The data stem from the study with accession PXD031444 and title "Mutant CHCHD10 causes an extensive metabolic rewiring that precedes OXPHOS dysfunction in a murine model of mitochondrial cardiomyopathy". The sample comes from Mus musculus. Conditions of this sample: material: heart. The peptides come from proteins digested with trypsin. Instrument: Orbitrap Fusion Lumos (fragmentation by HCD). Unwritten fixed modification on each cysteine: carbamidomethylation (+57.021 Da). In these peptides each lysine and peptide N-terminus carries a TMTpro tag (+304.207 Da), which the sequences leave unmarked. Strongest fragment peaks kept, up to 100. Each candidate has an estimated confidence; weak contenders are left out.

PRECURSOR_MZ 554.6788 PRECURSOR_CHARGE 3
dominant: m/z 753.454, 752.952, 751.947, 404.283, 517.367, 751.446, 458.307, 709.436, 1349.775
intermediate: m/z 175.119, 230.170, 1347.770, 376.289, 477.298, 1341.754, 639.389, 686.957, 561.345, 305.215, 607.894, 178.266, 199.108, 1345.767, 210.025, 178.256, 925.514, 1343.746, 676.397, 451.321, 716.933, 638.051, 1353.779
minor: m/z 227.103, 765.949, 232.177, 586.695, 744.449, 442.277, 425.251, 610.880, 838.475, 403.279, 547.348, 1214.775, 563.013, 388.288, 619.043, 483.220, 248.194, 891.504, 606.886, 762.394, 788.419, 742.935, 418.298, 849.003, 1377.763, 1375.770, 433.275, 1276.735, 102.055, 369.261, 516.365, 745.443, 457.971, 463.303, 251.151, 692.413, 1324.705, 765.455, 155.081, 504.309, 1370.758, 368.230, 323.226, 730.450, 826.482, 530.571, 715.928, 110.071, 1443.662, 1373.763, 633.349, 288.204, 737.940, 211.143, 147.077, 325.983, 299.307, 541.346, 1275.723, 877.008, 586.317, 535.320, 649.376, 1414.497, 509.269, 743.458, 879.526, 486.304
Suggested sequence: KSEPAVGPLR
Assignment confidence: almost certain
Modifications: only the fixed ones
Monoisotopic mass: 1661.0121 Da
Precursor error: +1.5 ppm
Matched intensity: 17%
Protein match: Sorbin and SH3 domain-containing protein 2 (Sorbs2, Q3UTJ2)
Position in protein: 338-347
Species: Mus musculus
Fragment annotation: 175.119 (y1); 288.204 (y2); 442.277 (y4); 541.346 (y5); 709.436 (y7); 838.475 (y8); 925.514 (y9); 369.261 (b1^2); 477.298 (b3^2); 561.345 (b5^2); 610.880 (b6^2); 639.389 (b7^2); 744.449 (b9^2); 368.230 (y3-NH3); 425.251 (y4-NH3); 692.413 (y7-NH3); 102.055 (Imm-E); 305.215 (cleaved tag)